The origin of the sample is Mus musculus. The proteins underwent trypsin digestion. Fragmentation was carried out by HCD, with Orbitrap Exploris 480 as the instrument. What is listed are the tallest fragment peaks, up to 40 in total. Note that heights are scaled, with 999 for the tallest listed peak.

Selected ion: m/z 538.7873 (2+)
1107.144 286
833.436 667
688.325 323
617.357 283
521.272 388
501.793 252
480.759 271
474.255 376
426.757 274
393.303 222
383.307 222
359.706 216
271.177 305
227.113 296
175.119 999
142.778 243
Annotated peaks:
y1+: 175.119
y5+: 617.357
y7+: 833.436
b6+: 688.325
b2-NH3+: 227.113
Proposed sequence: SRSEVELTR
Match confidence: secure, 99%
Molecular formula: C43H77N15O17
Backbone bonds with an ion: 4 of 8
Protein's organism: Mus musculus
Order not shown by the fragments: S1-R2, S3-E4, V5-E6, L7-T8